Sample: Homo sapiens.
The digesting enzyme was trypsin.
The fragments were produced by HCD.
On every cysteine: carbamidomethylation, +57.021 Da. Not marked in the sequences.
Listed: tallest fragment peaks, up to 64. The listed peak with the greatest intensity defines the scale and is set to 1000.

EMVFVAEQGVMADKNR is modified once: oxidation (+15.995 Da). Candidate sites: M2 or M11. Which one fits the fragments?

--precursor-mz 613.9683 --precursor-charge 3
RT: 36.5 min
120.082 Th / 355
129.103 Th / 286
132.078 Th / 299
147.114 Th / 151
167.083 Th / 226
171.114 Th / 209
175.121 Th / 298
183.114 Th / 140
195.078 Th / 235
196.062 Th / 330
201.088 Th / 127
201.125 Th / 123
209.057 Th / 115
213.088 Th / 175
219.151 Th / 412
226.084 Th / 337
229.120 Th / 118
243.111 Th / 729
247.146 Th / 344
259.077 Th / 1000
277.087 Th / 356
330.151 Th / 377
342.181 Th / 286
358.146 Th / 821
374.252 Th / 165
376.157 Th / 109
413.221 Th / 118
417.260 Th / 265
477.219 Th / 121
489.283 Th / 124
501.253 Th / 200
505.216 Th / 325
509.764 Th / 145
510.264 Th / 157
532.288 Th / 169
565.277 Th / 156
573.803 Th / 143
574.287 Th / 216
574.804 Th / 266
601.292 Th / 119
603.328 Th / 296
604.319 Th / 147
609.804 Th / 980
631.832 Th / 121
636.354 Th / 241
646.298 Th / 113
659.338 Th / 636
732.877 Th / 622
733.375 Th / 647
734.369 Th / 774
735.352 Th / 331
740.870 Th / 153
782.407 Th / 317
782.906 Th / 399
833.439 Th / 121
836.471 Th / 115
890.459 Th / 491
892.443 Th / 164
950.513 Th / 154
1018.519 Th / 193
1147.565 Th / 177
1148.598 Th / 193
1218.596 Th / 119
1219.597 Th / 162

The assignment to M2 agrees with y11++ at 609.804, y12++ at 659.338 and y6+ at 734.369, while the assignment to M11 does not. The modification is on M2: EM[+15.9949]VFVAEQGVMADKNR.

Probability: 99%
Marked peaks: y1+ 175.121 | y3+ 417.260 | y4+ 532.288 | y5+ 603.328 | y6+ 734.369 | y7+ 833.439 | y8+ 890.459 | y9+ 1018.519 | y9++ 509.764 | y10+ 1147.565 | y10++ 574.287 | y11+ 1218.596 | y11++ 609.804 | y12++ 659.338 | y13++ 732.877 | y14++ 782.407 | b2+ 277.087 | b3+ 376.157 | y9-NH3++ 501.253 | y10-H2O++ 565.277 | y11-NH3++ 601.292 | b2-CH4SO+ 213.088 | b2-H2O+ 259.077 | b3-H2O+ 358.146 | b4-H2O+ 505.216 | internal VA 171.114 | internal AE 201.088 | internal VF-CO 219.151 | internal VF 247.146 | imm. F 120.082 | y9++ M+1 510.264 | y13++ M+1 733.375 | y14++ M+1 782.906 | y11+ M+1 1219.597